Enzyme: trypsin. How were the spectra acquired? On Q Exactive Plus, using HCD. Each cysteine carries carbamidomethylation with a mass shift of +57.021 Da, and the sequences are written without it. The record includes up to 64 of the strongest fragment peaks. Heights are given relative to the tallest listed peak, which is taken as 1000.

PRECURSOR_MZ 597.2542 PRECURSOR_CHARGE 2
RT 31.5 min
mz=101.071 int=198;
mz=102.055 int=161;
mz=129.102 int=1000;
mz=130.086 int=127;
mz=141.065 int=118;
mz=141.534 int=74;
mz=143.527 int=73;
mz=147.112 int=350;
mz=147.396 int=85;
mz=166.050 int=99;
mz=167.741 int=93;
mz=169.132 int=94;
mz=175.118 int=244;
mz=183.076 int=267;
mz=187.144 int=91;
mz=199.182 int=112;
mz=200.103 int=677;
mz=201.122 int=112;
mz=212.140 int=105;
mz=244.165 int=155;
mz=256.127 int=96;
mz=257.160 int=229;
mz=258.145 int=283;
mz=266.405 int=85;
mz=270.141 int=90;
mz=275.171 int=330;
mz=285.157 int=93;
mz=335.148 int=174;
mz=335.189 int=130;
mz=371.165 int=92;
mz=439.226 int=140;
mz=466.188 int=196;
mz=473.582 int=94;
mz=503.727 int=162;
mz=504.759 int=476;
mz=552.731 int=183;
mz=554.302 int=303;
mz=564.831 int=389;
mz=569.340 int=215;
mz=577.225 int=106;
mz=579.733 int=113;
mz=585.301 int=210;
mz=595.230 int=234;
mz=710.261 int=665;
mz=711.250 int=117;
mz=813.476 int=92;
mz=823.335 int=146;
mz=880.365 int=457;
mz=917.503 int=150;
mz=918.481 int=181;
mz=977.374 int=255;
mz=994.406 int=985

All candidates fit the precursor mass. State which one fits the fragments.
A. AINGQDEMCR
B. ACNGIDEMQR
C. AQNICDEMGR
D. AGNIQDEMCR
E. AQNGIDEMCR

E
Ion types: b and y; matched: 5 for A, 1 for B, 4 for C, 5 for D and 10 for E.

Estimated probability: 99%
Peak identities: 101.07 = immonium Q, 102.06 = immonium E, 175.12 = y1, 183.08 = b2-NH3, 200.10 = b2, 285.16 = int NGI, 335.15 = y2, 371.17 = b4, 466.19 = y3, 552.73 = y9-H2O++, 577.23 = y4-H2O, 595.23 = y4, 710.26 = y5, 823.34 = y6, 880.37 = y7, 977.37 = y8-NH3, 994.41 = y8